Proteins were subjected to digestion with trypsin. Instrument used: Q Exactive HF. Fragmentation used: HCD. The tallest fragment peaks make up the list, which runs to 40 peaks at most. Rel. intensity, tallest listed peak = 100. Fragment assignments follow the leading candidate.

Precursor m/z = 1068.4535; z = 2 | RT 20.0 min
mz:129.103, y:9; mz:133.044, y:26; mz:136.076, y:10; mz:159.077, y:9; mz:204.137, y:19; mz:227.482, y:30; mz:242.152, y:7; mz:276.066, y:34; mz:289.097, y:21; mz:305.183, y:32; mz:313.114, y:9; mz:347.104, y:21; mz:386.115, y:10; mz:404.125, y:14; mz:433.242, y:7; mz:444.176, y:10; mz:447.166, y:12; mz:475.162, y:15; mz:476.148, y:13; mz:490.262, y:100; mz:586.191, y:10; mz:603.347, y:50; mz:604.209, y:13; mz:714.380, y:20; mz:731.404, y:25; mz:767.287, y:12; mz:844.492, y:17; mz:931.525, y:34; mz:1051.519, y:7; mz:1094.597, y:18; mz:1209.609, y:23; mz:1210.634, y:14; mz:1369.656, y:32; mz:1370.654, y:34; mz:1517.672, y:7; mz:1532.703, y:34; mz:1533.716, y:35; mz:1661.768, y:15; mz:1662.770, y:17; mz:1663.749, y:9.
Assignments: 204.137 -> y2 +GK | 305.183 -> y3 +T | 433.242 -> y4 +Q | 490.262 -> y5 +G | 603.347 -> y6 +I | 731.404 -> y7 +Q | 844.492 -> y8 +L | 931.525 -> y9 +S | 1094.597 -> y10 +Y | 1209.609 -> y11 +D | 1369.656 -> y12 +C[+57.0215] | 1532.703 -> y13 +Y | 1661.768 -> y14 +E | 289.097 -> b3 +GAC[+57.0215] | 404.125 -> b4 +D | 475.162 -> b5 +A | 604.209 -> b6 +E | 129.103 -> y1-H2O | 714.380 -> y7-NH3 | 386.115 -> b4-H2O | 586.191 -> b6-H2O | 447.166 -> a5 | 159.077 -> internal TG | 242.152 -> internal LQ | 276.066 -> internal C[+57.0215]D | 347.104 -> internal AC[+57.0215]D | 476.148 -> internal C[+57.0215]DAE | 133.044 -> C(cam) immonium | 136.076 -> Y immonium | 1370.654 -> y12 M+1 | 1533.716 -> y13 M+1 | 1662.770 -> y14 M+1
Rank 1: GAC[+57.0215]DAEYC[+57.0215]DYSLQIGQTGK
Confidence in the match: very high
Modified residues: carbamidomethylation on C3 and carbamidomethylation on C8 | Chemical formula: C88H134N24O34S2 | Calculated monoisotopic mass: 2134.8936 Da | Error: -0.5 ppm | Matched intensity: 88% | Bonds covered: 15 of 18 | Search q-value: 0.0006 | Measured neutral mass: 2134.892 Da